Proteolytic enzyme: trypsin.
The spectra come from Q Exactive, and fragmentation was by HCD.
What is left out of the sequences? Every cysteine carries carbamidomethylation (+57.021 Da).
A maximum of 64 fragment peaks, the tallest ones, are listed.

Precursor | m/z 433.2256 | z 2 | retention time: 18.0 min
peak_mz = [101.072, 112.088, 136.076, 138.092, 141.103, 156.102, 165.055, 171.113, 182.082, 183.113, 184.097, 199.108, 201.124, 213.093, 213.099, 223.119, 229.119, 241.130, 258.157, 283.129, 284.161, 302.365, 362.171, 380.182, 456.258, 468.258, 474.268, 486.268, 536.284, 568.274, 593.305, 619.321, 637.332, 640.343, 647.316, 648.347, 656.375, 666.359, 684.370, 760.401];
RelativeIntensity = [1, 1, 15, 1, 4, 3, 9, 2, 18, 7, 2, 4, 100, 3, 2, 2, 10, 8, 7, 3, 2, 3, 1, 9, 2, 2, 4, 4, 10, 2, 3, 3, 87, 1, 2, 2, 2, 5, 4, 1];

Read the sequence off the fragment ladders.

Precursor: m/z 433.2256; charge: 2+; neutral mass: 864.437 Da.

y fragments, read from the C-terminus, starting with one water and one proton (19.018):
y1 182.082: +163.064 = Y
y2 283.129: +101.047 = T
y3 380.182: +97.053 = P
y4 536.284: +156.102 = R
y5 637.332: +101.048 = T
Whole peptide (MH+) minus the last y ion: 228.11 = a gap that may be D + L/I, or E + V, or M + P (this step gives no order)

The b series goes from the N-terminus, and its starting value is a proton (1.007):
b2 229.119: +228.112 = a gap that may be D + L/I, or E + V, or M + P (this step gives no order)
b4 486.268: +257.149 = a gap that may be E + K, or R + T (this step gives no order)
b6 684.370: +198.102 = a gap that may be P + T (this step gives no order)
From the last b ion to the whole peptide (MH+ - H2O): 163.06 = Y

What the steps support is [228.112 Da]TRPTY; they leave the rest open.

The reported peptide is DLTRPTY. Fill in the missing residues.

228.112 = DL (calculated 228.111)
Whole peptide: calculated 864.434 Da, measured 864.437.

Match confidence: 99%
Ion assignments:
182.082 y1
283.129 y2
380.182 y3
536.284 y4
637.332 y5
229.119 b2
486.268 b4
684.370 b6
362.171 y3-H2O
619.321 y5-H2O
468.258 b4-H2O
666.359 b6-H2O
201.124 a2
656.375 a6
171.113 internal-PT-CO
199.108 internal-PT
258.157 internal-TR
456.258 internal-TRPT
112.088 immonium R-NH3
136.076 immonium Y